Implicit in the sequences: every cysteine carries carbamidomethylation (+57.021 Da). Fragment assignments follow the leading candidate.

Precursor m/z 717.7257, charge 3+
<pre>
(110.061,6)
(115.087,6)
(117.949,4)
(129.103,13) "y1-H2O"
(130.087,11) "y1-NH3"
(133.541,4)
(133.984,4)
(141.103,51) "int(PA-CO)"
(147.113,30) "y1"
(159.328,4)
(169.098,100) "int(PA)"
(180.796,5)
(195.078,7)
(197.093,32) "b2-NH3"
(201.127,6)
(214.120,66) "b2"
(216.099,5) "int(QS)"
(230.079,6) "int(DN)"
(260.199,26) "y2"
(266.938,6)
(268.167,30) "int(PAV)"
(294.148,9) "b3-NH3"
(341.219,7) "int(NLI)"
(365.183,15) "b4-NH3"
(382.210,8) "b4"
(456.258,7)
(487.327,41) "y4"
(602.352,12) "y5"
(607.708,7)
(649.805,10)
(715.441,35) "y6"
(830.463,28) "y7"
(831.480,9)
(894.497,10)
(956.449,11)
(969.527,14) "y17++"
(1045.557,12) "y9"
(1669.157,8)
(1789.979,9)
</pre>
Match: VNPAVIRNNQSQDLDNLIK
ID confidence: very strong, 99%
Runners-up: none
Monoisotopic mass: 2150.1444 Da; Mass error: +5.1 ppm; Explained intensity: 82%; Protein match: Sciellin (SCEL, O95171); Position in protein: 514-532

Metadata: Biological source: Homo sapiens. Proteins were subjected to digestion with trypsin. Fragmentation: HCD.